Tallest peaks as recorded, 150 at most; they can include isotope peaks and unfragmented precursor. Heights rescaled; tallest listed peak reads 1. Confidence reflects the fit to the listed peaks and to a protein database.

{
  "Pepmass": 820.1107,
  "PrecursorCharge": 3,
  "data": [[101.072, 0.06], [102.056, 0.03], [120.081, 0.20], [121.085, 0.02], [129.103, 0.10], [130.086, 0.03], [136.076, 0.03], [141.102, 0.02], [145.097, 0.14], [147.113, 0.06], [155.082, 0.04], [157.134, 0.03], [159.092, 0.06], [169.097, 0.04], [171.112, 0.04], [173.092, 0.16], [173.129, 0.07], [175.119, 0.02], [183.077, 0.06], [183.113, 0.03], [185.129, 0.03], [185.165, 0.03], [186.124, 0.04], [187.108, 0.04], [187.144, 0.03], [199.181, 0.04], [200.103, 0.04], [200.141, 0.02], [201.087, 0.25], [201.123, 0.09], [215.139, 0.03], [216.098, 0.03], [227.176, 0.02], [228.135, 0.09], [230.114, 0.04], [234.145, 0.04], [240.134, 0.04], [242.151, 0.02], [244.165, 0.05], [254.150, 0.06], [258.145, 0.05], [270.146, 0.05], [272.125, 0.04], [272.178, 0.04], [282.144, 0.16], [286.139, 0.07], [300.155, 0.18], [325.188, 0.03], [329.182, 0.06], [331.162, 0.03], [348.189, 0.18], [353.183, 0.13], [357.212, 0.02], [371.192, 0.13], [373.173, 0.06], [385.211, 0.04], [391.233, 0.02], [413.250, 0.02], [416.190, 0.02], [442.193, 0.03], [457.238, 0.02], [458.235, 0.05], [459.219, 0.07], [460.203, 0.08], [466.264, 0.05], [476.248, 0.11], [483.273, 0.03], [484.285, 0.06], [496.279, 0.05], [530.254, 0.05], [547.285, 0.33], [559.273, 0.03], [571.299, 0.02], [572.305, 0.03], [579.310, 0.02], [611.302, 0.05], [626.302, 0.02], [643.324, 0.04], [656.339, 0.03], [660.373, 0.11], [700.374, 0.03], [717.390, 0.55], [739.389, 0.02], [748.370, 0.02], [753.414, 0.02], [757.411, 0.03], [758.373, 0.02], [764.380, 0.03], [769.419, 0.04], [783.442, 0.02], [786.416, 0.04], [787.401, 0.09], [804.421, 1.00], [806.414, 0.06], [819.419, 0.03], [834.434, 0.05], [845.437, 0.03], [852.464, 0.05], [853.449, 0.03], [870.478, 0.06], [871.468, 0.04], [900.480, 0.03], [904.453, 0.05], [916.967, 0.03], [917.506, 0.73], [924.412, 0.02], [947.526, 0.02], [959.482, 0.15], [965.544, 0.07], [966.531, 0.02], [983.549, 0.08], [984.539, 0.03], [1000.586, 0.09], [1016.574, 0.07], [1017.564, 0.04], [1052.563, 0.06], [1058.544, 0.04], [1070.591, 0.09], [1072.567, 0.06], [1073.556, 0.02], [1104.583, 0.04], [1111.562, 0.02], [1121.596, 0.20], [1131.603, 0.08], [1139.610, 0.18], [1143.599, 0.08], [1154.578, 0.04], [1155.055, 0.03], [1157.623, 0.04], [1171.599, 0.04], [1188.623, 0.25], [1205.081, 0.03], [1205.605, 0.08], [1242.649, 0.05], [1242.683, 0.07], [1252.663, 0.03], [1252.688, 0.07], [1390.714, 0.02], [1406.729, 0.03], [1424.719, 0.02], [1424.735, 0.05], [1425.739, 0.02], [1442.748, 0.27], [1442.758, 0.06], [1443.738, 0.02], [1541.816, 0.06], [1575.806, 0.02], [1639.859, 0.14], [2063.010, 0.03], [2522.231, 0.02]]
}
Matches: {"EAVAINK(cam)SLSSLGDVISGLAQNSK": 0.70}
Assigned peaks:
y8: 804.421
y9: 917.506
y7: 717.390
y5: 547.285
b14: 1442.748
y12: 1188.623
b2: 201.087
y3: 348.189
b11-H2O: 1139.610
b3: 300.155
a2: 173.092
b3-H2O: 282.144
b4-H2O: 353.183
b4: 371.192
y6: 660.373
y4: 476.248
y1-H2O: 129.103
int SL: 201.123
y8-NH3: 787.401
int IN: 228.135
b10: 1070.591
b9: 983.549
y11: 1131.603
b9-H2O: 965.544
y10: 1016.574
y4-NH3: 459.219
int LGD: 286.139
b12-H2O: 1252.688
int SL-CO: 173.129
Imm-Q: 101.072
int AINK(cam): 484.285
y1: 147.113
b8: 870.478
b15: 1541.816
int SLGD: 373.173
b2-H2O: 183.077
int SGLA: 329.182
y5-NH3: 530.254
int SLG: 258.145
b5-H2O: 466.264
b8-H2O: 852.464
b14-H2O: 1424.735
y4-H2O: 458.235
y2: 234.145
int LGDV: 385.211
y8-H2O: 786.416
int AQ: 200.103
int AV: 171.112
b17^2: 871.468
int GDV: 272.125
b22-NH3^2: 1104.583
b11: 1157.623
y12-NH3: 1171.599
y4-NH3^2: 230.114
int SLG-H2O: 240.134
int AI: 185.129
y1-NH3: 130.086
y3-NH3: 331.162
y9-NH3: 900.480
b9-H2O^2: 483.273
b8-NH3: 853.449
a1: 102.056
int SL-H2O: 183.113
int AI-CO: 157.134
int INK(cam): 413.250
b11^2: 579.310
b19-H2O^2: 947.526
b9-NH3: 966.531
int VISG: 357.212
int IN-CO: 200.141
int AVA: 242.151
b7: 783.442
y22^3: 753.414
b14-H2O iso1: 1425.739

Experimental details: Species: Trypanosoma brucei. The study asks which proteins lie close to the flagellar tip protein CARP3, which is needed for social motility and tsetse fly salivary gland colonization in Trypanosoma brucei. Recorded for this sample: material: cells; time: bloodstream form. Proteins were subjected to digestion with trypsin. Tandem mass spectra were obtained on Q Exactive. Peaks come from MaxQuant's processed lists, in which most multiply charged fragments are given as 1+.